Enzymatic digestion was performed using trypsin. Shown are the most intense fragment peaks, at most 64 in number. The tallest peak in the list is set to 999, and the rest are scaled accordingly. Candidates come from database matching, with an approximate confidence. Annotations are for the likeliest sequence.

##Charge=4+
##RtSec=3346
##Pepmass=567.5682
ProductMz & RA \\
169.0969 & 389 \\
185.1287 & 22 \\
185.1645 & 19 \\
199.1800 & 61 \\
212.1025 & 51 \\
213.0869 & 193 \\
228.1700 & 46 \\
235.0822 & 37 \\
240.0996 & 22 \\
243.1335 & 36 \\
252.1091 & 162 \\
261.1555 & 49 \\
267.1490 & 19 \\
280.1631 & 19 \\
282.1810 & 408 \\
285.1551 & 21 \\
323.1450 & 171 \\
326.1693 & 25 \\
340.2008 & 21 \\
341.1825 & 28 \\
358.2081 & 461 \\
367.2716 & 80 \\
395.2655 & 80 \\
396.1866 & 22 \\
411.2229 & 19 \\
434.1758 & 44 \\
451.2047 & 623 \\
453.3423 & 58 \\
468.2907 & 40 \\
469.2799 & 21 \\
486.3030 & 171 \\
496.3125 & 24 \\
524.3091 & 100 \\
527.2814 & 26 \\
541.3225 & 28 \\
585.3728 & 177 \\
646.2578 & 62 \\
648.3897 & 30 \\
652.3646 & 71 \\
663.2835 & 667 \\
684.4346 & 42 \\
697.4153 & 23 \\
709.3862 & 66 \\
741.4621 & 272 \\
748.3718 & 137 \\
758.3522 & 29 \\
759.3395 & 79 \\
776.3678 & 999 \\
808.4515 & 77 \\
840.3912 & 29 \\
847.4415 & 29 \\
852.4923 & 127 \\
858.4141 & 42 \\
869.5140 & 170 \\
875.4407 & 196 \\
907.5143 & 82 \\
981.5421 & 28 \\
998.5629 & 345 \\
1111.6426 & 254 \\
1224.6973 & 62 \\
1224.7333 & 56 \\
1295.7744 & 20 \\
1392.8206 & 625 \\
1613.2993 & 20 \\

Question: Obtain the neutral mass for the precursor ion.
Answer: 2266.244 Da, calculated as (m/z − 1.00728) × 4.

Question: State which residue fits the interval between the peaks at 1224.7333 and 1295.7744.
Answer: With a residue mass of 71.0371, alanine (A) matches the gap of 71.0411.

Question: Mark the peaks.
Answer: PA internal at 169.0969, AL internal at 185.1287, PN internal at 212.1025, PD internal at 213.0869, VK internal at 228.1700, b2-NH3 at 235.0822, LE internal at 243.1335, b2 at 252.1091, y2 at 261.1555, PAL internal at 282.1810, QGV internal at 285.1551, b3 at 323.1450, PDI internal at 326.1693, y3-H2O at 340.2008, y3-NH3 at 341.1825, y3 at 358.2081, PALL internal at 395.2655, b4-NH3 at 434.1758, b4 at 451.2047, y4-H2O at 468.2907, y4-NH3 at 469.2799, y4 at 486.3030, PALLE internal at 524.3091, y5 at 585.3728, b6-NH3 at 646.2578, y12++ at 648.3897, PALLEQ internal at 652.3646, b6 at 663.2835, y6 at 684.4346, y7 at 741.4621, a7 at 748.3718, b7-H2O at 758.3522, b7-NH3 at 759.3395, b7 at 776.3678, a8 at 847.4415, y8-NH3 at 852.4923, b8-NH3 at 858.4141, y8 at 869.5140, b8 at 875.4407, y9-NH3 at 981.5421, y9 at 998.5629, y10 at 1111.6426, y11 at 1224.7333, y12 at 1295.7744, y13 at 1392.8206

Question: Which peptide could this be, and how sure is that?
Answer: NHAQPDIVPALLEQGVVKPNK, 99%

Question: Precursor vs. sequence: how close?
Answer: The m/z should be 567.5681 in theory, so the error is +0.1 ppm.